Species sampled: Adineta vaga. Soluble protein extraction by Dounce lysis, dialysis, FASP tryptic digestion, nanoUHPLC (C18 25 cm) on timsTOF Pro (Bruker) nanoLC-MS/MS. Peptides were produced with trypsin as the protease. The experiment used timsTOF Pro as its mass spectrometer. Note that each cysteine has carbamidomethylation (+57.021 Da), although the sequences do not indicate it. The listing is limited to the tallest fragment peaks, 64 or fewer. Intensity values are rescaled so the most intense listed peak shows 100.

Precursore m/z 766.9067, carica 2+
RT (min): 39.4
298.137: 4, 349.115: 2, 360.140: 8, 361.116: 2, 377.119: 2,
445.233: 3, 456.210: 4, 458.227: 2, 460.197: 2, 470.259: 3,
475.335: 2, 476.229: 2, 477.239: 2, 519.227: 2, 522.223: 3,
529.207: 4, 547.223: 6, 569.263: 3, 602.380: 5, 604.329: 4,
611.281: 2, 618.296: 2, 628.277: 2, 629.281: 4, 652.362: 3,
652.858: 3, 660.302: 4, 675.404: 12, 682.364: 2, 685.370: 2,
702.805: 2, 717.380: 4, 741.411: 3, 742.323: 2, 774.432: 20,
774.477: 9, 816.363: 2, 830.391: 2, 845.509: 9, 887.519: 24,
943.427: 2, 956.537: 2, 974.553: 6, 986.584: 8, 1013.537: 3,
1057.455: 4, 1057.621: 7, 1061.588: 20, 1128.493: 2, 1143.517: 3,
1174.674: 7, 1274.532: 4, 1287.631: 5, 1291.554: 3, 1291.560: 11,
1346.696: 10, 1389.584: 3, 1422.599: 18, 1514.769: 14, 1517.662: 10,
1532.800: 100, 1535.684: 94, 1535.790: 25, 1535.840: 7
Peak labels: 476.229 is y4, 604.329 is y5, 774.432 is y7, 887.519 is y8, 986.584 is y9, 1057.621 is y10, 1346.696 is y12, 717.380 is y13^2, 547.223 is b5, 1287.631 is b12, 458.227 is y4-18, 298.137 is b3-18, 529.207 is b5-18, 628.277 is b6-18, 1532.800 is prec
Top candidate: VSECAVIGLKDDVK (99%)
Modified residues: only the fixed ones
Elemental formula: C65H113N17O23S
Monoisotopic mass: 1531.7916 Da
Mass error: +4.7 ppm
Bonds covered: 9 of 13
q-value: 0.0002
Observed mass: 1531.799 Da